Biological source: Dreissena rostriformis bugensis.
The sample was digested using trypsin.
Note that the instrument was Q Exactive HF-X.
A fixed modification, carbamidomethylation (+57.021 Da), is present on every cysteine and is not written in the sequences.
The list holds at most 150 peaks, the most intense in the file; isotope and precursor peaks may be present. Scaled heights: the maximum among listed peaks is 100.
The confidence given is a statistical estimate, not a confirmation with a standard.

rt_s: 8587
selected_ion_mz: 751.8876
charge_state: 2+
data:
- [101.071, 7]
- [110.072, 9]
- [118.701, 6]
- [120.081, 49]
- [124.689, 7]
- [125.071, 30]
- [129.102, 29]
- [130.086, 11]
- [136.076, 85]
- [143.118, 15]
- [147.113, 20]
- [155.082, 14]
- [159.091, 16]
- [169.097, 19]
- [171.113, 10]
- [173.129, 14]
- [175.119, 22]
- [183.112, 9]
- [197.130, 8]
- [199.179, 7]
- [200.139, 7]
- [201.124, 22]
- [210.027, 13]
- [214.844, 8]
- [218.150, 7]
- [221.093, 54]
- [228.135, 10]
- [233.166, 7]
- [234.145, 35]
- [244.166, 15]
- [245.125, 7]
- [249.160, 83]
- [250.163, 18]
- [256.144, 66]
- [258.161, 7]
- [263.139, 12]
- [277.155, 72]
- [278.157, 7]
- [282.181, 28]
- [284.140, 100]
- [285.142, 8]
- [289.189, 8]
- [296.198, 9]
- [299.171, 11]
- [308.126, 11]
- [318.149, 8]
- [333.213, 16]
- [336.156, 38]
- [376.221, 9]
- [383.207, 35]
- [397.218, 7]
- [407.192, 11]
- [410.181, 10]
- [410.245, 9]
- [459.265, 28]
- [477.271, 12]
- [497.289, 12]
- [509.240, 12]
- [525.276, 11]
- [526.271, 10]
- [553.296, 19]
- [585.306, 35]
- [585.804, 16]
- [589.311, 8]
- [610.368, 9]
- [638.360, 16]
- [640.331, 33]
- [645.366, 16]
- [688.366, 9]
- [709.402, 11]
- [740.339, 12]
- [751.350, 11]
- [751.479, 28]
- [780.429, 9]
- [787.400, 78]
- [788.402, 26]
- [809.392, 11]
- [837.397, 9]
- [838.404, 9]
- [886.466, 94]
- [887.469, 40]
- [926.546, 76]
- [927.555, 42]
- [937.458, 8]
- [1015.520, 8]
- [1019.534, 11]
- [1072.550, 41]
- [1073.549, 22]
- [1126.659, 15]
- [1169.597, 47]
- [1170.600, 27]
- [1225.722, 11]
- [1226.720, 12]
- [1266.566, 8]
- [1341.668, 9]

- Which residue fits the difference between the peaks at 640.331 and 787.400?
  Taking the difference yields 147.069, in agreement with phenylalanine (F), residue mass 147.068.

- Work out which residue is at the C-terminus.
  Lysine [K].

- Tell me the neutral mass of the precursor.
  The neutral mass is 1501.761 Da, from (m/z − 1.00728) × 2.

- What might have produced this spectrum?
  YGLPWVFSGYVSK
Match confidence: near certain

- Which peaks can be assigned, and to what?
  886.466 y8+ | 136.076 Imm-Y | 787.400 y7+ | 221.093 b2+ | 120.081 Imm-F | 1169.597 y10+ | 1072.550 y9+ | 887.469 y8+ M+1 | 234.145 y2+ | 585.306 y10++ | 383.207 int(PWV) | 640.331 y6+ | 129.102 y1-H2O+ | 1170.600 y10+ M+1 | 788.402 y7+ M+1 | 1073.549 y9+ M+1 | 147.113 y1+ | 553.296 y5+ | 333.213 y3+ | 159.091 Imm-W | 585.804 y10++ M+1 | 130.086 y1-NH3+ | 407.192 int(SGYV) | 308.126 int(SGY)

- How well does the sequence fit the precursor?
  Against the calculated m/z of 751.8876, the error is +0.1 ppm.